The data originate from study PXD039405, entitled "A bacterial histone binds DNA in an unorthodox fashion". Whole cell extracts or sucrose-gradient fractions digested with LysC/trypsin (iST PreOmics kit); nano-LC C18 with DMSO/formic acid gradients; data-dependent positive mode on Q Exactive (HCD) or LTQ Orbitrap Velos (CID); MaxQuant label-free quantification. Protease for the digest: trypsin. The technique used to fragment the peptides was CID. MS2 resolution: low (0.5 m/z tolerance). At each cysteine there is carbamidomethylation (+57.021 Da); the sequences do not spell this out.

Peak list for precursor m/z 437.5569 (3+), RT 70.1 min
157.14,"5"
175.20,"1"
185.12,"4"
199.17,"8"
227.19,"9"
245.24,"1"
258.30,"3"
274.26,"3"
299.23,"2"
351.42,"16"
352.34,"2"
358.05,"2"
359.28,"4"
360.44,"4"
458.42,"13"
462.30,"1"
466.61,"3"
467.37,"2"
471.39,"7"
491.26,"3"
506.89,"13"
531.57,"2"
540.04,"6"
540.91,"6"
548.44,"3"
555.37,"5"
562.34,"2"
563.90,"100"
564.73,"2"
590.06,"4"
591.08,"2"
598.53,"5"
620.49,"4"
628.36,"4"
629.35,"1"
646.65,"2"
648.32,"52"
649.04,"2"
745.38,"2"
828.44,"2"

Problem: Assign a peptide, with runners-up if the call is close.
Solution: ALNALAM[Oxidation]YHYK
Probability correct: 0.99

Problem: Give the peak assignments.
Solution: y(9)++ 563.90 | b(7)++ 351.42 | y(8)++ 506.89 | y(7)++ 471.39 | a(2) 157.14 | b(2) 185.12 | y(10)++ 620.49 | y(6) 828.44

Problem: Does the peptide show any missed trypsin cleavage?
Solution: Zero missed sites.

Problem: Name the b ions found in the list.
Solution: b2 and b7.

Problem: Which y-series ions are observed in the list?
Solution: y6, y7, y8, y9 and y10.

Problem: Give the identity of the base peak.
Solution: m/z 563.90 is identified as y(9)++, representing the last 9 residues (NALAMYHYK), charge 2+.